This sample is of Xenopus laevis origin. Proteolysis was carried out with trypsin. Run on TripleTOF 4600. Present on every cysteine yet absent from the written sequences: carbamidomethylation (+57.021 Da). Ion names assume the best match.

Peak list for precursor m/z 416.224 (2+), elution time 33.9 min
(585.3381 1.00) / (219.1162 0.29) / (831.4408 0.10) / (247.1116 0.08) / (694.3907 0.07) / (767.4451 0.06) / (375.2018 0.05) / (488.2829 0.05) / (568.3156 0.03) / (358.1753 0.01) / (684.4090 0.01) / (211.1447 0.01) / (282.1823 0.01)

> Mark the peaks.
375.2018 [y3]; 488.2829 [y4]; 585.3381 [y5]; 684.4090 [y6]; 247.1116 [b2]; 358.1753 [y3-NH3]; 568.3156 [y5-NH3]; 219.1162 [a2]; 831.4408 [parent]; 211.1447 [internal-PI]; 282.1823 [internal-PIA]

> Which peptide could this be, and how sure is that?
{"M[Oxidation]VPIAER": "near certain"}

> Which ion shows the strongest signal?
m/z 585.3381 is y5: the last 5 residues (PIAER), charge 1+.

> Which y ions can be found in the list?
y3, y4, y5 and y6.

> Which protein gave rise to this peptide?
ATP synthase F(0) complex subunit f, mitochondrial (XELAEV_18047438mg, A0A974H1W9), residues 5 to 11; it is shared, with other genes numbering 1.

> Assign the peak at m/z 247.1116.
The ion b2 gives the peak at m/z 247.1116; it corresponds to the first 2 residues (MV), charge 1+.